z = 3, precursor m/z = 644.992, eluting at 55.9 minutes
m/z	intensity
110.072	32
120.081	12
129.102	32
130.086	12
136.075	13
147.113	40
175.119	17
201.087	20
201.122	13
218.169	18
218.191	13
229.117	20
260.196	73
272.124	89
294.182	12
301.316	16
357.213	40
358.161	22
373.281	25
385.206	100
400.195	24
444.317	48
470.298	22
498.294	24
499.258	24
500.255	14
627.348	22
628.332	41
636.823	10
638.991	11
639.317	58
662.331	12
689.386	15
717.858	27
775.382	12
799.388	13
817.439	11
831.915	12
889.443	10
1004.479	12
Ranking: {"NRLDYHISVQNMMRR": "confident, 99%"}
Cleavages seen: 7 of 14
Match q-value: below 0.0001
Source protein: ATP synthase peripheral stalk subunit b, mitochondrial (Atp5pb, Q9CQQ7)
Taxon: Mus musculus
Precursor neutral mass: 1931.954 Da
Order taken from the database: N1-R2, I7-S8, V9-R14
Ions assigned:
175.119: y1
717.858: y11^2
775.382: y12^2
831.915: y13^2
499.258: b4
662.331: b5
799.388: b6
400.195: b6^2
500.255: b8^2
1004.479: y8-17
638.991: precursor-18^3
639.317: precursor-17^3
110.072: Imm-H
136.075: Imm-Y

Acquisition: The specimen is from Mus musculus. Sample conditions: strain: C57BL/10J; extract: SDS lysate, MED FASP LysC and trypsin digest. The digestion used trypsin. The instrument was Q Exactive HF, and the fragmentation method was HCD.